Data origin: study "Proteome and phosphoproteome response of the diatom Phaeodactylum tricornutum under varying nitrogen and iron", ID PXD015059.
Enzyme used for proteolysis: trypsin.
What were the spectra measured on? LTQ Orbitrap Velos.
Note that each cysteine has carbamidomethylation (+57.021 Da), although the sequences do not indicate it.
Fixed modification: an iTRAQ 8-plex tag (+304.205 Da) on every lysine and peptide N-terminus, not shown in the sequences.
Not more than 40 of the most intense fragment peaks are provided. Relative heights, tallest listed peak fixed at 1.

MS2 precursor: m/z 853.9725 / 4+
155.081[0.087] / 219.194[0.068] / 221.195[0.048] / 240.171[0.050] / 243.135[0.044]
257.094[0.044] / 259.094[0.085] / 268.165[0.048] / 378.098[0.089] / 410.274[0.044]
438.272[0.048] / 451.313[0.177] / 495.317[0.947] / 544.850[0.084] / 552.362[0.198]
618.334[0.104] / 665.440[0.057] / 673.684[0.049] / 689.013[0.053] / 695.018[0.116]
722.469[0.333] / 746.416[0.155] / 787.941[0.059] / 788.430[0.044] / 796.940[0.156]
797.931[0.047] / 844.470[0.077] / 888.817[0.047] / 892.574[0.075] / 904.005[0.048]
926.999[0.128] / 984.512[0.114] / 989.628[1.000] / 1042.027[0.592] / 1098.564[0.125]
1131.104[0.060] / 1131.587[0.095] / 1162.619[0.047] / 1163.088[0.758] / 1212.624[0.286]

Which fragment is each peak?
{"y7": 989.628, "y7^2": 495.317, "b14^2": 1163.088, "b12^2": 1042.027, "y4": 722.469, "b15^2": 1212.624, "y2": 552.362, "y1": 451.313, "b8^2": 796.940, "b7^2": 746.416, "b10^2": 926.999, "b13^2": 1098.564, "b11^2": 984.512, "internal M[Oxidation]DD": 378.098, "internal PG": 155.081, "y8^2": 544.850, "b9-H2O^2": 844.470, "y6": 892.574, "b8-H2O^2": 787.941, "internal PGL": 268.165, "internal PGLGL": 438.272, "b8-NH3^2": 788.430, "internal LE": 243.135}

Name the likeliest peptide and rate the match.
KETFTFETLM[Oxidation]DDLEVPGLGLTK (0.99)